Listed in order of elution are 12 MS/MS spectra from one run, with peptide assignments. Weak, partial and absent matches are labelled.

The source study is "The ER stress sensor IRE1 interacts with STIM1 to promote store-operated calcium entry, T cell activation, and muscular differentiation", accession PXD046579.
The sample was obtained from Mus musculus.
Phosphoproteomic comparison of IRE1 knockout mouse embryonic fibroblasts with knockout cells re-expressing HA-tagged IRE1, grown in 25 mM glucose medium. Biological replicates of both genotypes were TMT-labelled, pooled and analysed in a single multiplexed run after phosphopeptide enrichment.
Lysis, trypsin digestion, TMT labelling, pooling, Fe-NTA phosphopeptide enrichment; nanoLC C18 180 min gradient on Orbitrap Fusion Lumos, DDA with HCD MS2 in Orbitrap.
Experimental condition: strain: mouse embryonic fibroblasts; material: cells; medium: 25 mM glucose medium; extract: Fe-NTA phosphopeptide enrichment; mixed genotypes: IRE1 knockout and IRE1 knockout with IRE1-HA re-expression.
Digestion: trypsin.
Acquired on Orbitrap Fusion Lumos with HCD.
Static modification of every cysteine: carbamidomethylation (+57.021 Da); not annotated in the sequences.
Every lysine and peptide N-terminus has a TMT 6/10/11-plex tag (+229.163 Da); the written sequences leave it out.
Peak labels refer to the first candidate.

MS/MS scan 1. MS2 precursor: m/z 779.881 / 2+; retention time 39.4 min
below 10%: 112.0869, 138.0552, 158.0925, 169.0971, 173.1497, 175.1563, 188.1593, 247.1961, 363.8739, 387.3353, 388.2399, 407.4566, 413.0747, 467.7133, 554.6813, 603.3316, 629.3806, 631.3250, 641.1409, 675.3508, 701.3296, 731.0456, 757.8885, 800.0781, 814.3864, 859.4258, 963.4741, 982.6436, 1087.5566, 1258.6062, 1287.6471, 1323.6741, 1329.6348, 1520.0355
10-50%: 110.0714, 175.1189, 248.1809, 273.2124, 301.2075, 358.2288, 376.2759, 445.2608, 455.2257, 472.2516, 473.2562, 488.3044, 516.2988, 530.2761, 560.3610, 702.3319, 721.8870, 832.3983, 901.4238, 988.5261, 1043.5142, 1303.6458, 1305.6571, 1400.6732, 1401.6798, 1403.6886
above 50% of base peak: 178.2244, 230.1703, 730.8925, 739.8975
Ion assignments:
y(1) 376.2759
y(3) 560.3610
b(1) 358.2288
b(2) 473.2562
b(3) 530.2761
b(4) 631.3250
b(6) 832.3983
y(4)-H3PO4 629.3806
y(8)-H3PO4 988.5261
b(5)-NH3 701.3296
b(6)-H2O 814.3864
b(7)-H3PO4 901.4238
a(2) 445.2608
a(4) 603.3316
precursor-H3PO4++ 730.8925
intact tag 230.1703
Top hit: QDGTSNS[Phospho]PSK
Estimated confidence: 0.99
Next best: none found
PTMs: phosphorylation on S7
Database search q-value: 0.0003
Order not shown by the fragments: S5-N6, P8-S9

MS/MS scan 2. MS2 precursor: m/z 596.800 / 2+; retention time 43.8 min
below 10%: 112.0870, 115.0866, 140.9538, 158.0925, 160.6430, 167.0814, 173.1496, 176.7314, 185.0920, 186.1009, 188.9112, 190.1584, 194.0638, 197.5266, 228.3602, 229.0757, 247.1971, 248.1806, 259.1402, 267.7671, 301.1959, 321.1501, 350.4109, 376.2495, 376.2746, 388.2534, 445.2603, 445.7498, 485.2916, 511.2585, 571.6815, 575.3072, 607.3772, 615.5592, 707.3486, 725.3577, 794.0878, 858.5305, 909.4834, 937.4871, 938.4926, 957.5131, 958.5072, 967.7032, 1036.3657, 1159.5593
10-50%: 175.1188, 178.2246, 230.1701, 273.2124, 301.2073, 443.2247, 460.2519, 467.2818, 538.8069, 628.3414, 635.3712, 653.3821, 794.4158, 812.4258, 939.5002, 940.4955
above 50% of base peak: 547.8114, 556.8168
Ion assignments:
y(1) 175.1188
y(4) 460.2519
y(6) 628.3414
b(1) 301.2073
y(1)-NH3 158.0925
y(2)-NH3 259.1402
y(4)-NH3 443.2247
y(8)-H3PO4 794.4158
b(3)-H3PO4 467.2818
b(5)-H3PO4 635.3712
a(1) 273.2124
precursor-H3PO4++ 547.8114
int(PS-H2O) 167.0814
int(PS) 185.0920
R-NH3 immonium 112.0870
intact tag 230.1701
Top hit: APS[Phospho]PAPSTR
Estimated confidence: 0.99
Next best: none found
PTMs: phosphorylation on S3
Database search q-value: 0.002
Order not shown by the fragments: P2-S3, P4-A5, P6-T8

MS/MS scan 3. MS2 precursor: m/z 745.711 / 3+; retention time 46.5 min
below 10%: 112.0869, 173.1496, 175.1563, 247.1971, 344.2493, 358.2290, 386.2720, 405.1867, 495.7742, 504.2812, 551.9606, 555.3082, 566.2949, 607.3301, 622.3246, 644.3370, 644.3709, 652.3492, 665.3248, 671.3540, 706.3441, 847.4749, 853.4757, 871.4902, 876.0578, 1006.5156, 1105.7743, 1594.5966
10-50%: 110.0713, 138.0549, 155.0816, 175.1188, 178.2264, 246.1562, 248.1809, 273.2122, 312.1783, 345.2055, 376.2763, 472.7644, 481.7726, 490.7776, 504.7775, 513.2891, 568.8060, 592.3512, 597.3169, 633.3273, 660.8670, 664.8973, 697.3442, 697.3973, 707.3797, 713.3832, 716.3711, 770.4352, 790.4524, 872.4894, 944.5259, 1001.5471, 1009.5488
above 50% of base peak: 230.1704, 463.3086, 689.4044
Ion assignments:
y(1) 376.2763
y(2) 463.3086
y(3) 592.3512
y(4) 689.4044
y(4)++ 345.2055
y(5) 790.4524
y(6) 847.4749
y(7) 944.5259
y(7)++ 472.7644
y(8) 1001.5471
b(1) 386.2720
b(5)-H3PO4 770.4352
b(6)-H3PO4 871.4902
b(7)-H3PO4++ 504.7775
b(8)-H3PO4++ 568.8060
b(9)-H3PO4++ 597.3169
int(GP) 155.0816
H immonium 110.0713
R-NH3 immonium 112.0869
intact tag 230.1704
Top hit: RVS[Phospho]SETHQGPGTPESK
Estimated confidence: 0.45
Next best: RVSS[Phospho]ETHQGPGTPESK (prob. 0.30); RVSSET[Phospho]HQGPGTPESK (prob. 0.20)
The doubt is over which residue is modified.

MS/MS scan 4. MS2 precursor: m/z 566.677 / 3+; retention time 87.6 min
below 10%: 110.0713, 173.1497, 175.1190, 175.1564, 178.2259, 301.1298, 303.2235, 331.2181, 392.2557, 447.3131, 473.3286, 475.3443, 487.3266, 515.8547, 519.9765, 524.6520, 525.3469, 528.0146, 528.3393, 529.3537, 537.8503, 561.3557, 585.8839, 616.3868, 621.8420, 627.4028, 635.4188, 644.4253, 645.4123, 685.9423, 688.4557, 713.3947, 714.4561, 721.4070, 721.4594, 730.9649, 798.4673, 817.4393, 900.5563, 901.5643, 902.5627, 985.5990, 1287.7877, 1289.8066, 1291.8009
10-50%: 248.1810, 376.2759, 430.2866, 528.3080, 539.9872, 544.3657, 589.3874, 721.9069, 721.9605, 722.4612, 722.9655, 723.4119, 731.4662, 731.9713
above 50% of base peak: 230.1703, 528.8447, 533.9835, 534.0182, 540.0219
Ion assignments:
y(1) 376.2759
y(2) 447.3131
y(3) 544.3657
b(1) 331.2181
b(2) 430.2866
b(3) 529.3537
b(4) 616.3868
b(5)++ 487.3266
y(4)-H3PO4 627.4028
y(7)-H3PO4++ 585.8839
y(8)-H3PO4++ 635.4188
b(6)-H3PO4++ 528.8447
a(1) 303.2235
precursor-H3PO4+++ 534.0182
intact tag 230.1703
Top hit: TVVSKT[Phospho]PAK
Estimated confidence: 0.98
Next best: none found
PTMs: phosphorylation on T6
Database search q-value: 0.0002
Order not shown by the fragments: none

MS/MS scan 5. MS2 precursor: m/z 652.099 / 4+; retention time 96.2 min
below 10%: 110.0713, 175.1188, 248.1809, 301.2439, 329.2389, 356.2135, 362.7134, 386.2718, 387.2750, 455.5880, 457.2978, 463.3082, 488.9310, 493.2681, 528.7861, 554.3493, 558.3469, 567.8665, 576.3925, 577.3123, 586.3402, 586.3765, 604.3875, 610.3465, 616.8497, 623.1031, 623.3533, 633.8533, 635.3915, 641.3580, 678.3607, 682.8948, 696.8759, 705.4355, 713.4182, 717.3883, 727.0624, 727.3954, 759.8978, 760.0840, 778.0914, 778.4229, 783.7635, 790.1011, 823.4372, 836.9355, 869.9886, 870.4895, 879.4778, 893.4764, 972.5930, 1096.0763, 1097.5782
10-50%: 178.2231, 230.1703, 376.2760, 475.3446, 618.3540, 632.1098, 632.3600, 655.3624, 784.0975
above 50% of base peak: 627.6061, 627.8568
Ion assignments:
y(1) 376.2760
y(2) 475.3446
y(3) 604.3875
y(4) 705.4355
y(7) 972.5930
y(11)++ 713.4182
y(15)+++ 618.3540
b(1) 329.2389
b(2) 457.2978
b(3) 586.3402
y(3)-H2O 586.3765
y(14)-NH3++ 869.9886
b(4)-H3PO4 655.3624
a(1) 301.2439
a(3) 558.3469
precursor-H3PO4++++ 627.6061
intact tag 230.1703
precursor-H3PO4++++ isotope 627.8568
y(14)-NH3++ isotope 870.4895
Top hit: VQES[Phospho]PSSRPERAPGLTEVK
Estimated confidence: 0.90
Next best: none found
PTMs: phosphorylation on S4
Order not shown by the fragments: P5-R8, P9-A12, P13-L15

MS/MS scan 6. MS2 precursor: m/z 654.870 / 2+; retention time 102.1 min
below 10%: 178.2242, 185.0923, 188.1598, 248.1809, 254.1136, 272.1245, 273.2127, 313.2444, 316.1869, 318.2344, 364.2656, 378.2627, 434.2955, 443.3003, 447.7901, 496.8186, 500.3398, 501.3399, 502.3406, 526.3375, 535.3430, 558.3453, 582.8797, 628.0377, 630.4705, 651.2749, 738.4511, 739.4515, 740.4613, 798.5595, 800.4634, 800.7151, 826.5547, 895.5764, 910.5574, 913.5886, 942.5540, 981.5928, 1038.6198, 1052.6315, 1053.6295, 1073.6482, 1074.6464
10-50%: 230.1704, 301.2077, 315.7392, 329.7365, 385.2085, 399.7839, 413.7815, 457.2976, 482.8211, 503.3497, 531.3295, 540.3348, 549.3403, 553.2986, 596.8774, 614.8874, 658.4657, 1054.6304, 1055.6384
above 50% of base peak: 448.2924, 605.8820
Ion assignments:
y(3) 316.1869
y(6) 651.2749
b(1) 301.2077
b(2) 658.4657
b(4) 826.5547
b(4)++ 413.7815
y(4)-H3PO4 385.2085
y(6)-H3PO4 553.2986
y(7)-H3PO4 910.5574
b(5)-H3PO4 895.5764
b(5)-H3PO4++ 448.2924
b(6)-H3PO4++ 496.8186
b(7)-H3PO4++ 540.3348
a(1) 273.2127
a(2) 630.4705
a(4) 798.5595
precursor-H3PO4++ 605.8820
int(PS) 185.0923
intact tag 230.1704
Top hit: AKPAS[Phospho]PSL
Estimated confidence: 0.98
Next best: none found
PTMs: phosphorylation on S5
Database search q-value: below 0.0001
Order not shown by the fragments: P3-A4, P6-L8

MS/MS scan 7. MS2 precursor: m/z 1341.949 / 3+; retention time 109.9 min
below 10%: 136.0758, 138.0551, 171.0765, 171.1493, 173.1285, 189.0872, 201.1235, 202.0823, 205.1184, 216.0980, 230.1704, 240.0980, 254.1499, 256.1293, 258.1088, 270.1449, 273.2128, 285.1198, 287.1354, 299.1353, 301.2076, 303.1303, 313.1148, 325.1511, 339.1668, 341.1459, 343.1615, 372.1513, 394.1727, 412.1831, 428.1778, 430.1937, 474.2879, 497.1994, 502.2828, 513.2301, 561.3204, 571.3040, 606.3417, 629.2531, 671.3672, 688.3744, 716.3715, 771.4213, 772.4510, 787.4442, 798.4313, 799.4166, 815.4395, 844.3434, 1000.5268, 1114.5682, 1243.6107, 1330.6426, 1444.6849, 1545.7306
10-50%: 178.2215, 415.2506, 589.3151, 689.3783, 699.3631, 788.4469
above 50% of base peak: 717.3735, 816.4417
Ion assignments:
y(2) 205.1184
b(1) 301.2076
b(2) 415.2506
b(3) 502.2828
b(4) 589.3151
b(5) 717.3735
b(6) 816.4417
b(8) 1000.5268
b(9) 1114.5682
b(10) 1243.6107
b(11) 1330.6426
b(12) 1444.6849
b(13) 1545.7306
b(4)-H2O 571.3040
b(5)-H2O 699.3631
b(6)-H2O 798.4313
b(6)-NH3 799.4166
a(1) 273.2128
a(3) 474.2879
a(4) 561.3204
a(5) 689.3783
a(6) 788.4469
int(ST-H2O) 171.0765
int(VT-CO) 173.1285
int(ST) 189.0872
int(VT) 201.1235
int(NS) 202.0823
int(SQ) 216.0980
int(SSQ-H2O) 285.1198
int(TNA) 287.1354
int(PSN) 299.1353
int(SSQ) 303.1303
int(PSNE) 428.1778
int(PSNESN) 629.2531
Y immonium 136.0758
intact tag 230.1704
Top hit: ANSSQVPSNESNTNSEGNYTNASTNSTSVTSSTATVVS
Estimated confidence: 0.90
Next best: none found
PTMs: only the fixed ones
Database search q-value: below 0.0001
Order not shown by the fragments: P7-S8, N14-V36, V37-S38

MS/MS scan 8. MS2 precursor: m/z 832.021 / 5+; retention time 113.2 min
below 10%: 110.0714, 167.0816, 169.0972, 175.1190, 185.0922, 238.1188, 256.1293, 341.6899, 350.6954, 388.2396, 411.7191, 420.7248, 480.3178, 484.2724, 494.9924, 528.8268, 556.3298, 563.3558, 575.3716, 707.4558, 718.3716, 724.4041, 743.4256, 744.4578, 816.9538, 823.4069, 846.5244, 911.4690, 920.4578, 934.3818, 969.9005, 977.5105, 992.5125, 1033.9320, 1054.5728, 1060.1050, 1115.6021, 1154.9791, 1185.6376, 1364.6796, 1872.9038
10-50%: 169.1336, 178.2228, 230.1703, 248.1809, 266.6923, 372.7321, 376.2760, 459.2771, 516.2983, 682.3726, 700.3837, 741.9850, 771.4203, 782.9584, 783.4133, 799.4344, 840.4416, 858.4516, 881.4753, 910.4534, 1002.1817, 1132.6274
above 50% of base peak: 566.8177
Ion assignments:
y(1) 175.1190
y(2)++ 266.6923
y(9) 1132.6274
y(9)++ 566.8177
y(12)++ 718.3716
y(16)++ 910.4534
b(2) 388.2396
b(3) 459.2771
b(4) 516.2983
b(6) 700.3837
b(7) 771.4203
b(8) 858.4516
b(10) 1054.5728
y(9)-NH3 1115.6021
b(6)-H2O 682.3726
b(8)-H2O 840.4416
a(7) 743.4256
int(PS-H2O) 167.0816
int(AP) 169.0972
int(PS) 185.0922
int(PSA-H2O) 238.1188
int(PSA) 256.1293
intact tag 230.1703
Top hit: ASAGPSASPVPSAPSS[Phospho]PRPAAALPASESTDPASGSSNKR
Estimated confidence: 0.55
Next best: ASAGPSASPVPS[Phospho]APSSPRPAAALPASESTDPASGSSNKR (prob. 0.15); ASAGPSASPVPSAPS[Phospho]SPRPAAALPASESTDPASGSSNKR (prob. 0.15)
The doubt is over which residue is modified.

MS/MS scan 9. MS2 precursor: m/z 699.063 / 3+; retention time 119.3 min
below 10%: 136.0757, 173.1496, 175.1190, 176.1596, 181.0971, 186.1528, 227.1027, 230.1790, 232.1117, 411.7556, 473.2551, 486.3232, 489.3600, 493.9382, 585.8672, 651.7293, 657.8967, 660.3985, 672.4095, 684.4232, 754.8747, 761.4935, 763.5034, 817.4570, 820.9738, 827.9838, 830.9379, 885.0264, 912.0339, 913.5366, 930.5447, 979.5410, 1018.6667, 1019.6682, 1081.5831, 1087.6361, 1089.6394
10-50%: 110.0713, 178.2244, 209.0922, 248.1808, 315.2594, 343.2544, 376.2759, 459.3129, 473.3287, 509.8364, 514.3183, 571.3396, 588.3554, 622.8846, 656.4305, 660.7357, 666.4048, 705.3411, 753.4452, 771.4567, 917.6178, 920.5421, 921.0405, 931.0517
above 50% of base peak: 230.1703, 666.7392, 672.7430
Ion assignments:
y(1) 376.2759
y(4) 917.6178
y(4)++ 459.3129
y(5) 1018.6667
y(5)++ 509.8364
y(7)++ 622.8846
b(1) 343.2544
b(3) 514.3183
b(4) 571.3396
b(5) 684.4232
y(12)-H3PO4++ 827.9838
b(6)-H3PO4 753.4452
b(8)-H3PO4 979.5410
a(1) 315.2594
a(3) 486.3232
a(5) 656.4305
precursor-H3PO4+++ 666.4048
intact tag 230.1703
y(5) isotope 1019.6682
Top hit: LGNGLS[Phospho]PETPSKK
Estimated confidence: 0.99
Next best: none found
PTMs: phosphorylation on S6
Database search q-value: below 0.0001
Order not shown by the fragments: G2-N3, P7-E8, P10-K12

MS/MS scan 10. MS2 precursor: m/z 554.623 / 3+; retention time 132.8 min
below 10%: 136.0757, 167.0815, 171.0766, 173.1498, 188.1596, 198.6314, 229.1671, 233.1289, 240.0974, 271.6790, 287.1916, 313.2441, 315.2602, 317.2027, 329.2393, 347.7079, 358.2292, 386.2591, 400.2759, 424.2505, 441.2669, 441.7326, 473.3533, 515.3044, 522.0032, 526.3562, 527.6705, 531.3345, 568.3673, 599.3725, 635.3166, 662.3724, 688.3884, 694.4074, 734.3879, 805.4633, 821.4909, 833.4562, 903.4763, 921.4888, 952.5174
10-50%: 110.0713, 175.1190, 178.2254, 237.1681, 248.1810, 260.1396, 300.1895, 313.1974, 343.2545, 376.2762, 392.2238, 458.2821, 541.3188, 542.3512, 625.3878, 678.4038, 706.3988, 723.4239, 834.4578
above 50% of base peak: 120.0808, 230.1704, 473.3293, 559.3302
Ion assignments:
y(1) 376.2762
y(2) 473.3293
y(2)++ 237.1681
b(1) 343.2545
b(2) 458.2821
b(3) 559.3302
b(4) 706.3988
b(5) 834.4578
b(6) 921.4888
y(3)-H3PO4 542.3512
y(3)-H3PO4++ 271.6790
b(3)-H2O 541.3188
b(4)-H2O 688.3884
b(6)-H2O 903.4763
a(1) 315.2602
a(3) 531.3345
a(4) 678.4038
F immonium 120.0808
intact tag 230.1704
Top hit: LDTFQSTS[Phospho]PK
Estimated confidence: 0.98
Next best: none found
PTMs: phosphorylation on S8
Order not shown by the fragments: T7-S8

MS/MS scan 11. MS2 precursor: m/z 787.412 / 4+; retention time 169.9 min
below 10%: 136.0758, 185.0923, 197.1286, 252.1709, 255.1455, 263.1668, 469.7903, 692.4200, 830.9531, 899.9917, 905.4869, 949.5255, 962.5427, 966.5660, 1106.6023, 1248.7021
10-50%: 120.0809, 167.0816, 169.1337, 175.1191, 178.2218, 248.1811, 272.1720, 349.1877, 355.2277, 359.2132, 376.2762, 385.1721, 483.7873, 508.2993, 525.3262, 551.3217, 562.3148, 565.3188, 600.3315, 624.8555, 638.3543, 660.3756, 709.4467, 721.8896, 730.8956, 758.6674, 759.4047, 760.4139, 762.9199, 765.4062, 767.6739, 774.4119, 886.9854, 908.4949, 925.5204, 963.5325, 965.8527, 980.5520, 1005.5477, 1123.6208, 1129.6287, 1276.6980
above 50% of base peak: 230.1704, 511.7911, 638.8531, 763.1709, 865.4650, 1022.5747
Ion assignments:
y(1) 175.1191
y(2) 272.1720
y(4) 525.3262
y(4)++ 263.1668
y(6) 709.4467
y(6)++ 355.2277
y(8) 925.5204
y(9) 1022.5747
y(9)++ 511.7911
y(10) 1123.6208
y(10)++ 562.3148
y(12)++ 660.3756
b(1) 359.2132
b(4) 966.5660
b(4)++ 483.7873
b(5) 1129.6287
b(5)++ 565.3188
b(6) 1276.6980
b(6)++ 638.8531
b(8)++ 730.8956
b(9)++ 774.4119
b(10)++ 830.9531
y(2)-NH3 255.1455
y(4)-NH3 508.2993
y(6)-NH3 692.4200
y(8)-NH3 908.4949
y(9)-NH3 1005.5477
y(10)-NH3 1106.6023
y(17)-H3PO4++ 886.9854
b(8)-H2O++ 721.8896
b(9)-H2O++ 765.4062
b(11)-H3PO4++ 865.4650
b(13)-H3PO4++ 963.5325
a(6) 1248.7021
precursor-H3PO4++++ 762.9199
int(PS-H2O) 167.0816
int(PV-CO) 169.1337
int(PS) 185.0923
int(PV) 197.1286
int(PSEA) 385.1721
F immonium 120.0809
Y immonium 136.0758
intact tag 230.1704
precursor-H3PO4++++ isotope 763.1709
Top hit: ESYKYFPSSLS[Phospho]PVTPSEALPRPR
Estimated confidence: 0.85
Next best: ESYKYFPSS[Phospho]LSPVTPSEALPRPR (prob. 0.05); ESYKYFPS[Phospho]SLSPVTPSEALPRPR (prob. 0.05)
The doubt is over which residue is modified.
PTMs: phosphorylation on S11
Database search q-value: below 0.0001
Order not shown by the fragments: S2-K4, P7-S8, P12-V13, S16-E17, A18-L19, P20-R21

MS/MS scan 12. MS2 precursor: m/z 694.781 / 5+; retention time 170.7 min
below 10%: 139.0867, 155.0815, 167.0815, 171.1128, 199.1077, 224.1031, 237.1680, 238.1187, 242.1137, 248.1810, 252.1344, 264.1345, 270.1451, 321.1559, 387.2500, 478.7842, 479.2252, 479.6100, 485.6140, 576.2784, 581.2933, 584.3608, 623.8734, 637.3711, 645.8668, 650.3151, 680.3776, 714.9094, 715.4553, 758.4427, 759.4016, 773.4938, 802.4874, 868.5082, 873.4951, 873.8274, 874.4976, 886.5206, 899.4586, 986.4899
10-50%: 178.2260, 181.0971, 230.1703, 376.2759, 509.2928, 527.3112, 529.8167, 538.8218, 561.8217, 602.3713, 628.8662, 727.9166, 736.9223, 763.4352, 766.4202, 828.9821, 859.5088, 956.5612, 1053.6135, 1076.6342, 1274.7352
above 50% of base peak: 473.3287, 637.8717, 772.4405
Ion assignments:
y(1) 376.2759
y(2) 473.3287
y(2)++ 237.1680
y(3) 602.3713
y(4) 715.4553
y(5) 802.4874
y(6) 859.5088
y(7) 956.5612
y(7)++ 478.7842
y(8) 1053.6135
y(8)++ 527.3112
b(3) 773.4938
b(3)++ 387.2500
b(6) 1076.6342
b(6)++ 538.8218
b(8) 1274.7352
b(8)++ 637.8717
b(10)++ 736.9223
b(11)++ 772.4405
b(12)++ 828.9821
y(3)-H2O 584.3608
y(9)-H3PO4++ 561.8217
y(11)-H3PO4++ 645.8668
y(14)-H3PO4++ 766.4202
b(6)-H2O++ 529.8167
b(8)-H2O++ 628.8662
b(10)-H2O++ 727.9166
b(11)-H2O++ 763.4352
int(PG) 155.0815
int(TP-CO) 171.1128
int(TP-H2O) 181.0971
int(TP) 199.1077
int(PGS-H2O) 224.1031
int(PGS) 242.1137
int(PPG) 252.1344
int(PTA) 270.1451
int(PPGSLE) 581.2933
intact tag 230.1703
Top hit: KADTTTPTPTAILAPGSPAS[Phospho]PPGSLEPK
Estimated confidence: 0.95
Next best: none found
PTMs: phosphorylation on S20
Order not shown by the fragments: K1-D3, P7-T8, P9-T10, L13-S20